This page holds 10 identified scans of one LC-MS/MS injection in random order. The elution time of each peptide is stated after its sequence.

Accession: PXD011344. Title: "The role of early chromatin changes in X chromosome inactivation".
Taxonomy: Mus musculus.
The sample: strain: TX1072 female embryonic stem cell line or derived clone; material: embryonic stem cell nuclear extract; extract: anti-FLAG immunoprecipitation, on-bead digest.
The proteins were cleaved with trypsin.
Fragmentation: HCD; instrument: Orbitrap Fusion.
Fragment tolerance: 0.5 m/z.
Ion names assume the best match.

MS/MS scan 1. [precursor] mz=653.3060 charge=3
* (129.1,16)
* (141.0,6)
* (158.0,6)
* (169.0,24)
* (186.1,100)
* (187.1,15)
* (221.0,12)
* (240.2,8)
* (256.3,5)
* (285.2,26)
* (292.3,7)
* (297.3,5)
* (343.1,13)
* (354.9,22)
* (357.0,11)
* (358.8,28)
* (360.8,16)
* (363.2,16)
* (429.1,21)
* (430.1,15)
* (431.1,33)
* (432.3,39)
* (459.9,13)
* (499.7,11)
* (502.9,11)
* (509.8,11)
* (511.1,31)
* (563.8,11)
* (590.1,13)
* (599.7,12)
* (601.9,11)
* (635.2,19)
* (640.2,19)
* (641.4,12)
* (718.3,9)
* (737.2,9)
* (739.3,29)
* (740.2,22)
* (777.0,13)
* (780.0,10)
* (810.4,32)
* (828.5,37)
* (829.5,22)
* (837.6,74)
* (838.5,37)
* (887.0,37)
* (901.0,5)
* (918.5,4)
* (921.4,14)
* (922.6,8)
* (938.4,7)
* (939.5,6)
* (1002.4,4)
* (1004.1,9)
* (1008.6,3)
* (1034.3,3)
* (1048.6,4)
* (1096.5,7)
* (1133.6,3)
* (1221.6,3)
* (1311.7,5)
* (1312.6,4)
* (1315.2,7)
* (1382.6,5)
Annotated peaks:
511.1	y5
256.3	y5(2+)
640.2	y6 +E
739.3	y7 +V
810.4	y8 +A
938.4	y9 +Q
1096.5	y11 +GT
1311.7	y13 +SQ
1382.6	y14 +A
837.6	y17(2+) +PGH
887.0	y18(2+) +V
186.1	b2 +GQ
285.2	b3 +V
129.1	y1-H2O
921.4	y9-NH3
780.0	y16-H2O(2+)
828.5	y17-H2O(2+)
1002.4	b11-H2O
158.0	a2
169.0	b2-NH3 or y3(2+)
922.6	y9-NH3+i
1312.6	y13+i
Potential peptides:
* GQVPGHASQGTQAVESSCSK (0.99)
Recorded at 8.6 min

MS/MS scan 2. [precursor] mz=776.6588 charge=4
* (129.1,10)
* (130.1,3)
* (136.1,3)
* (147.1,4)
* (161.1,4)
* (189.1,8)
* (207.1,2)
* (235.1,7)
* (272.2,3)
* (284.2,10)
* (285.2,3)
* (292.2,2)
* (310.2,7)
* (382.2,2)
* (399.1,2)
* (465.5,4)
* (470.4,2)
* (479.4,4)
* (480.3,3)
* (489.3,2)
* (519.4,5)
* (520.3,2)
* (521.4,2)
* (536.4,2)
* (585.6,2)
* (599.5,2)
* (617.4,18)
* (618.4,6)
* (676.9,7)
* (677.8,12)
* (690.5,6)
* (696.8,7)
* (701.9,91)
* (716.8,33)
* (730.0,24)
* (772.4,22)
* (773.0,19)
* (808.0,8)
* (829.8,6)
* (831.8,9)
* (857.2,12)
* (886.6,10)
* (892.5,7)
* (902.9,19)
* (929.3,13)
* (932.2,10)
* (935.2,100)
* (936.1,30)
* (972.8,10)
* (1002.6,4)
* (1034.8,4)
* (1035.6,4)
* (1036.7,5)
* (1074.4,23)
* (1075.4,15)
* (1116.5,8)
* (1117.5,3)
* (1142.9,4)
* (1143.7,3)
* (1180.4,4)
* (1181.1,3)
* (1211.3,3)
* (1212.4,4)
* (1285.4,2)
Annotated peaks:
147.1	y1 +K
310.2	y2 +Y
617.4	y5 +PPI
1036.7	y8 +YKK
1074.4	y18(2+)
716.8	y18(3+)
1142.9	y19(2+) +H
1211.3	y20(2+) +H
808.0	y20(3+)
857.2	y21(3+) +F
902.9	y22(3+) +H
935.2	y23(3+) +P
972.8	y24(3+) +L
189.1	b2 +TS
399.1	b4 +LP
536.4	b5 +H
479.4	b8(2+) +FHH
1034.8	b18(2+)
1116.5	b19(2+) +Y
1180.4	b20(2+) +K
932.2	b24(3+)
129.1	y1-H2O
292.2	y2-H2O
773.0	y13-H2O(2+)
284.2	b3-H2O
161.1	a2
772.4	prec-H2O(4+)
136.1	immonium Y
618.4	y5+i
Potential peptides:
* TSLPHFHHPETTRPDSNIYKKPPIYK (0.99)
Recorded at 18.2 min

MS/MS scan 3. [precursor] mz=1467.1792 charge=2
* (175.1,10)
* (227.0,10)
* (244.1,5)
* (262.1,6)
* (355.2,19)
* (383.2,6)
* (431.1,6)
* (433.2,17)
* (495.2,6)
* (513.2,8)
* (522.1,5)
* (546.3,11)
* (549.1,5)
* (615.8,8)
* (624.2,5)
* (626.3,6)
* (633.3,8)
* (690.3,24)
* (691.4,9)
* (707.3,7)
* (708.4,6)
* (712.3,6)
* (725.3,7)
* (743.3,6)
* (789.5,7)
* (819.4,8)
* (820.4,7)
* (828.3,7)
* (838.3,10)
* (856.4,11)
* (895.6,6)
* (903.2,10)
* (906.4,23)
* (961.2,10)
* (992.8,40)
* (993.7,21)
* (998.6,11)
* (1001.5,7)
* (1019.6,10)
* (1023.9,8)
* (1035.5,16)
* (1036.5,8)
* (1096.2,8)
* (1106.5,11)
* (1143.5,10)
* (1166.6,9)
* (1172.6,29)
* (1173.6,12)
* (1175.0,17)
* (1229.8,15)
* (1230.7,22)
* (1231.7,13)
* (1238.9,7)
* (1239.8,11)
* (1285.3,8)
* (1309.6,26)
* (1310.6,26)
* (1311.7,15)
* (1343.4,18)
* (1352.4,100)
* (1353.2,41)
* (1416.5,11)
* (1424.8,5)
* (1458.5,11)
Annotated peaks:
175.1	y1 +R
262.1	y2 +S
433.2	y4 +GN
546.3	y5 +L
633.3	y6 +S
690.3	y7 +G
819.4	y8 +E
906.4	y9 +S
1035.5	y10 +E
1172.6	y11 +H
1096.2	y20(2+)
1175.0	y22(2+) +GT
1352.4	y25(2+) +PEQ
743.3	b7
856.4	b8 +L
1019.6	b9 +Y
1106.5	b10 +S
244.1	y2-H2O
624.2	b6-H2O
725.3	b7-H2O
838.3	b8-H2O
1001.5	b9-H2O
828.3	a8
691.4	y7+i
1036.5	y10+i
1173.6	y11+i
Potential peptides:
* TEPEQGTLYSPEQTSLHESEGSLGNSR (0.99)
Recorded at 38.7 min

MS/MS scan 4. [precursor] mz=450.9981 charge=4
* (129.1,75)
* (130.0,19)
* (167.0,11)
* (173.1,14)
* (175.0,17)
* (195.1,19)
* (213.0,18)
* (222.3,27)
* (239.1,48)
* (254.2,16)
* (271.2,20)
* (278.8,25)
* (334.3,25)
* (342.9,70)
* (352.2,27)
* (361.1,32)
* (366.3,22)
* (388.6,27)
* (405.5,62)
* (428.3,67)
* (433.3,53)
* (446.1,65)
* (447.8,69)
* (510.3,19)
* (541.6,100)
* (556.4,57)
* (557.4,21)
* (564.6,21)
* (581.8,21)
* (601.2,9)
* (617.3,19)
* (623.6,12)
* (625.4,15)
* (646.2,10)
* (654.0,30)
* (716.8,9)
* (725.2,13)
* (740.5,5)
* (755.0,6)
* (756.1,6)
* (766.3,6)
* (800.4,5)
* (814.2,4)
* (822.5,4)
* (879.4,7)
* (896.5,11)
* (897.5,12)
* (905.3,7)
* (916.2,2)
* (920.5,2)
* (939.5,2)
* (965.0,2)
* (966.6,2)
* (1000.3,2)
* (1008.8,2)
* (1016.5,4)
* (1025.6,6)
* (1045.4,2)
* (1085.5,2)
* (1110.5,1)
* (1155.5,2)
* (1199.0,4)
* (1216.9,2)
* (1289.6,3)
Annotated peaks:
175.0	y1 +R
428.3	y4 +GVP
556.4	y5 +K
278.8	y5(2+)
896.5	y8 +PDK
1025.6	y9 +E
581.8	y10(2+) +H
625.4	y11(2+) +S
725.2	y13(2+) +SL
239.1	b2 +TH
352.2	b3 +L
905.3	b8
623.6	b11(2+) +PDK
814.2	b15(2+)
254.2	y2-H2O
334.3	b3-H2O
342.9	y9(3+) or y6(2+)
388.6	y10(3+) or b7(2+)
557.4	y5+i
Potential peptides:
* THLSLSHEPDKKGVPR (0.99)
Recorded at 7.7 min

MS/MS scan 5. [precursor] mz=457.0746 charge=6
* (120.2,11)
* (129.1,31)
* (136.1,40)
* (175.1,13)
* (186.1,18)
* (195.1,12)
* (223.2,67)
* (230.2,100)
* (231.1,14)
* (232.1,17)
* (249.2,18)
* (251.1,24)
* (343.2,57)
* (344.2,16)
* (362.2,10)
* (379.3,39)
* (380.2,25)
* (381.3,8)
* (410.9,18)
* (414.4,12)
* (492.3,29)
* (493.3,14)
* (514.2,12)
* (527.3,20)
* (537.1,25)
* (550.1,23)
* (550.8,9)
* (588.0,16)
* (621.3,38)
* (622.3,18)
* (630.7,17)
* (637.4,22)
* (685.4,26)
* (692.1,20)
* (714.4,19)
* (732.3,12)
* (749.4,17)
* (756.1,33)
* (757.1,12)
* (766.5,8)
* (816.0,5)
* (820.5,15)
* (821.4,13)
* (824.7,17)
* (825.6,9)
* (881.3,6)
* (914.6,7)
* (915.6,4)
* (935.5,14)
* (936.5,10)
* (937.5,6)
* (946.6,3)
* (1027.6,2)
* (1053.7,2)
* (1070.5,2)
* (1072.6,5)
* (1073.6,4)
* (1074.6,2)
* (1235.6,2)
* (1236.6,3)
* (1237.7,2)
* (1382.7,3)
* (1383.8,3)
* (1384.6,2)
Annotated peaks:
175.1	y1 +R
232.1	y2 +G
379.3	y3 +F
492.3	y4 +I
621.3	y5 +E
749.4	y6 +K
820.5	y7 +A
410.9	y7(2+)
935.5	y8 +D
1235.6	y10 +YH
1382.7	y11 +F
692.1	y11(2+)
756.1	y12(2+) +K
881.3	y14(2+) +LH
588.0	y14(3+)
630.7	y15(3+) +E
1070.5	y17(2+) +SY
714.4	y17(3+)
230.2	b2 +TQ
343.2	b3 +I
527.3	b5 +LA
685.4	b7 +AS
362.2	y3-NH3
550.1	y13(3+) or b14-H2O(3+)
824.7	y13(2+) or b14-H2O(2+)
120.2	immonium F
136.1	immonium Y
622.3	y5+i
936.5	y8+i
1383.8	y11+i
Potential peptides:
* TQILAASYELHKFYHDAKEIFGR (0.99)
Recorded at 66.2 min

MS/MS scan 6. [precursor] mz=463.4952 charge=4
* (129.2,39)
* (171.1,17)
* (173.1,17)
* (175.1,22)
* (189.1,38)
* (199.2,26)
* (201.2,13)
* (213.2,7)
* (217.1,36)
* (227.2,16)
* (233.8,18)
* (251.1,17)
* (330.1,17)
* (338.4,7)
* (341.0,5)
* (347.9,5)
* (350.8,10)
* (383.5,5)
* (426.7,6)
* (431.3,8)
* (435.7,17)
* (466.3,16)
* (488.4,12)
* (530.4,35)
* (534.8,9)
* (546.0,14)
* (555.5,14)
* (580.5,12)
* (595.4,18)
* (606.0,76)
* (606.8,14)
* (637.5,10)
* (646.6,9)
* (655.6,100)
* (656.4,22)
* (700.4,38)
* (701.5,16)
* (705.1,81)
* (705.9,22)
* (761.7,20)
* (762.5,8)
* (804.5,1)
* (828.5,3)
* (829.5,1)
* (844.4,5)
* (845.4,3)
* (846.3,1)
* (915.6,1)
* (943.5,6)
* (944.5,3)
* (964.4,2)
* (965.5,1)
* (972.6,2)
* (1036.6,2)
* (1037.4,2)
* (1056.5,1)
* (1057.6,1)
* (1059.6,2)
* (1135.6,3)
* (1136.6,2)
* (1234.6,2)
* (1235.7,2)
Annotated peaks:
175.1	y1 +R
466.3	y3 +YK
233.8	y3(2+)
555.5	y8(2+)
606.0	y9(2+) +T
655.6	y10(2+) +V
705.1	y11(2+) +V
761.7	y12(2+) +L
546.0	y13(3+) +L
217.1	b2 +SE
330.1	b3 +L
435.7	b8(2+)
646.6	y10-H2O(2+)
199.2	b2-H2O
189.1	a2
Potential peptides:
* SELLVVTQERDDYKR (0.99)
Recorded at 24.5 min

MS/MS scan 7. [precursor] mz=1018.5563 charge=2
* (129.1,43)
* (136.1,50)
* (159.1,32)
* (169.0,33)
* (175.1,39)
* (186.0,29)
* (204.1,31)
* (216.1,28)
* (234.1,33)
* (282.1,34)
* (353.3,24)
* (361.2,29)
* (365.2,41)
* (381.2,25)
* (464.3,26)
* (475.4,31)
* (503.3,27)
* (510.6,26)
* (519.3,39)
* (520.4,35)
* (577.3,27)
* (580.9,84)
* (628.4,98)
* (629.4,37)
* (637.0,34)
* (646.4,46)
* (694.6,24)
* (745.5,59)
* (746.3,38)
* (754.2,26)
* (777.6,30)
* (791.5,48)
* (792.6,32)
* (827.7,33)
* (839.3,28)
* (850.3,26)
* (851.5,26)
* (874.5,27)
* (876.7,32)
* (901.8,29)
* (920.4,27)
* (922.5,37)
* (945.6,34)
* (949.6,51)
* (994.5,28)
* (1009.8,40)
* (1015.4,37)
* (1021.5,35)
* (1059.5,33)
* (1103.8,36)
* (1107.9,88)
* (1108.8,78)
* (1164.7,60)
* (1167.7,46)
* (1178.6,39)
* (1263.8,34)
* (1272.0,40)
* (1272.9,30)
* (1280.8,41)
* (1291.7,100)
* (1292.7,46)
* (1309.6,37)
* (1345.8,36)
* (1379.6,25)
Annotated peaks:
234.1	y2 +SK
365.2	y3 +M
464.3	y4 +V
577.3	y5 +L
745.5	y7 +PA
949.6	b9
1178.6	b12 +ASA
1291.7	b13 +L
945.6	b19(2+)
216.1	y2-H2O
129.1	a1 or y1-H2O
1009.8	prec-H2O(2+)
136.1	immonium Y
1292.7	b13+i
Potential peptides:
* RYAICSALAASALPALVMSK (0.99)
Recorded at 83.6 min

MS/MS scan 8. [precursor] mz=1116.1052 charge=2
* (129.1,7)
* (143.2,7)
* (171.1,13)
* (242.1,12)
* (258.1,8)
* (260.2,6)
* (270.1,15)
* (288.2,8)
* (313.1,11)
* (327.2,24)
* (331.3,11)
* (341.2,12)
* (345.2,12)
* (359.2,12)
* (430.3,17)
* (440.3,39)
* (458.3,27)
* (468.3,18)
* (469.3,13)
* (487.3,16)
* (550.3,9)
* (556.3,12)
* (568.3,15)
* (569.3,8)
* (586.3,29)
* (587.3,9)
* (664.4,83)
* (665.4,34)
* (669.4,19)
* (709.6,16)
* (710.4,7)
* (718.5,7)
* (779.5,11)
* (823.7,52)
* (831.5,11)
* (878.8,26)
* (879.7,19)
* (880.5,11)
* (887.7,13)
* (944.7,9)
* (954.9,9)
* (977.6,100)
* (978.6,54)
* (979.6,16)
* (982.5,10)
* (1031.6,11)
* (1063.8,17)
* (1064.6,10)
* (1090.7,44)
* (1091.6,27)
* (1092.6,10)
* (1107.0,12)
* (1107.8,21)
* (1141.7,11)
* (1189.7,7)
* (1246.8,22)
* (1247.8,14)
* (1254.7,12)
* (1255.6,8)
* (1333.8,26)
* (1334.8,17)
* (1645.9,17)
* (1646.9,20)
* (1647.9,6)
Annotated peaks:
260.2	y2 +IK
331.3	y3 +A
468.3	y4 +H
664.4	y6 +PV
779.5	y7 +D
977.6	y9 +PT
1090.7	y10 +L
1189.7	y11 +V
1246.8	y12 +G
1645.9	y16
823.7	y16(2+)
887.7	y17(2+) +Q
171.1	b2 +AV
258.1	b3 +S
345.2	b4 +S
458.3	b5 +L
586.3	b6 +Q
1141.7	b12
1254.7	b13 +L
129.1	y1-H2O
242.1	y2-H2O
327.2	b4-H2O
440.3	b5-H2O
568.3	b6-H2O
1646.9	b17-H2O
143.2	a2
430.3	a5
880.5	y8 or b9-H2O
1333.8	y13 or b14-H2O
1107.0	prec-H2O(2+)
587.3	b6+i
665.4	y6+i
978.6	y9+i
1091.6	y10+i
1247.8	y12+i
1255.6	b13+i
Potential peptides:
* AVSSLQPSQSGVLPTDPVHAIK (0.99)
Recorded at 53.5 min

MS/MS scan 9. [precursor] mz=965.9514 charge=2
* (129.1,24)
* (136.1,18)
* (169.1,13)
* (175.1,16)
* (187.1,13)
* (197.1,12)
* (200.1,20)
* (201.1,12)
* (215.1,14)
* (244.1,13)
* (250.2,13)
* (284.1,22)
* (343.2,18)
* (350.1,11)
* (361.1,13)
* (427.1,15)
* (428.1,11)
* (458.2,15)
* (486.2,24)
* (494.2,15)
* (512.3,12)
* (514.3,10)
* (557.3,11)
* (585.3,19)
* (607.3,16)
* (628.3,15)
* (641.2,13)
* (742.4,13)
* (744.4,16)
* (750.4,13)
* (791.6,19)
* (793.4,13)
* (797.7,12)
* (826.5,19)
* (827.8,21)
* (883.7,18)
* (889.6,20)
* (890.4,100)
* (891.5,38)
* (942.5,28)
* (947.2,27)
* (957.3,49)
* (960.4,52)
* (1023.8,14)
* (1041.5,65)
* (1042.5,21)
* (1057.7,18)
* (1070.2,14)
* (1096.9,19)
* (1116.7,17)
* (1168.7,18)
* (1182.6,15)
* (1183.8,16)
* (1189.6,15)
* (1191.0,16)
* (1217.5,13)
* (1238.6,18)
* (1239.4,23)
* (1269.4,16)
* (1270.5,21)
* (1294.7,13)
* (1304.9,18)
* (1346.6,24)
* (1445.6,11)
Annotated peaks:
250.2	y2 +CK
494.2	y4 +DE
607.3	y5 +I
793.4	y6 +W
890.4	y7 +P
1217.5	y10 +DLV
1346.6	y11 +E
1445.6	y12 +V
486.2	b4
585.3	b5 +V
942.5	b8 +EDL
1041.5	b9 +V
129.1	y1-H2O
361.1	y3-H2O
458.2	a4
557.3	a5
957.3	prec-H2O(2+)
891.5	y7+i
1042.5	b9+i
Potential peptides:
* YQGHVEDLVPWIDECK (0.99)
Recorded at 70.8 min

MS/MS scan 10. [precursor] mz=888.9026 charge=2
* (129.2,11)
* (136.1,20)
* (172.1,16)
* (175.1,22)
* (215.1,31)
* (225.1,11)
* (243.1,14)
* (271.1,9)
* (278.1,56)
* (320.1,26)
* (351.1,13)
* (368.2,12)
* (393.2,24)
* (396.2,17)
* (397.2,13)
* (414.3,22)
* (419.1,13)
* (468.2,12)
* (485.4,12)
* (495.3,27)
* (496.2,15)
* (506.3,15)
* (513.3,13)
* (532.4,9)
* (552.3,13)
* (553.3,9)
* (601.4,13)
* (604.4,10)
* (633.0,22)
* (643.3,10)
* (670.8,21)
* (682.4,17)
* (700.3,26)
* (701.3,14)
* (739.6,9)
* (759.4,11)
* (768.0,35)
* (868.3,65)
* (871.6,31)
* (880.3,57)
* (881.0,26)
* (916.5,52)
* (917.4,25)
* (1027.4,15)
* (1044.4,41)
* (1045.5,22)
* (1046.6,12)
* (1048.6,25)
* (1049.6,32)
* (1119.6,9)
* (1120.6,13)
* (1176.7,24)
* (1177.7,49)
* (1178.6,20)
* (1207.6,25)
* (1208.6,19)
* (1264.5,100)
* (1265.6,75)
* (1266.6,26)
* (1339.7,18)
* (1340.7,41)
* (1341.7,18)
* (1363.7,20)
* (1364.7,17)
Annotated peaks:
175.1	y1 +R
278.1	y2 +C
393.2	y3 +D
506.3	y4 +L
643.3	y5 +H
700.3	y6 +G
916.5	y8 +SE
1044.4	y9 +Q
1207.6	y10 +Y
604.4	y10(2+)
1264.5	y11 +G
633.0	y11(2+)
1363.7	y12 +V
739.6	y13(2+) +N
768.0	y14(2+) +G
243.1	b2 +EI
414.3	b4 +GN
513.3	b5 +V
1027.4	y9-NH3
225.1	b2-H2O
396.2	b4-H2O
495.3	b5-H2O
552.3	b6-H2O
215.1	a2
485.4	a5
682.4	y12(2+) or y6-H2O
880.3	prec-H2O(2+)
136.1	immonium Y
701.3	y6+i
917.4	y8+i
1045.5	y9+i
1208.6	y10+i
1265.6	y11+i
1364.7	y12+i
Potential peptides:
* EIGNVGYQSEGHLDCR (0.99)
Recorded at 27.2 min